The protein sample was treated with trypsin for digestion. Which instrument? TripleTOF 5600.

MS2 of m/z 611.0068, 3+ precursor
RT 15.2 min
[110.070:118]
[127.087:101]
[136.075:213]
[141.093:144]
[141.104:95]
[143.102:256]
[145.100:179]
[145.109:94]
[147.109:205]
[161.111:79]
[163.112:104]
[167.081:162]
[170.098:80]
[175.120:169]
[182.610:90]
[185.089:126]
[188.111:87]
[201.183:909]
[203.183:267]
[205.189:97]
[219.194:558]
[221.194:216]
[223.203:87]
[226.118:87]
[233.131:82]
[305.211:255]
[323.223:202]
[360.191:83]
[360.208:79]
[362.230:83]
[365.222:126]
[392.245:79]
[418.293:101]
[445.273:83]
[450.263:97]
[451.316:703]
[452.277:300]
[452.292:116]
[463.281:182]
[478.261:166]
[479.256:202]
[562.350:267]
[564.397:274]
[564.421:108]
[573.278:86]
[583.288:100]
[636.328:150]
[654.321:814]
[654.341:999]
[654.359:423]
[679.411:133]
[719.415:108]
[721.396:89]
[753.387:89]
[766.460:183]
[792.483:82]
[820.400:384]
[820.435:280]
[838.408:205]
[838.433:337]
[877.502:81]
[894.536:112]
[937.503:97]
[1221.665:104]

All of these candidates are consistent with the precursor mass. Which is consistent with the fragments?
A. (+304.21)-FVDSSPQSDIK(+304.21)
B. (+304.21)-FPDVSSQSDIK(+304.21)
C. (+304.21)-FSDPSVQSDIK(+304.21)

Answer: C

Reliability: secure
Assigned peaks: 305.211 (whole tag), 451.316 (y1), 452.277 (b1), 564.397 (y2), 636.328 (b3-H2O), 654.341 (b3), 766.460 (y4), 820.400 (b5-H2O), 838.433 (b5), 877.502 (y5-NH3), 894.536 (y5), 937.503 (b6)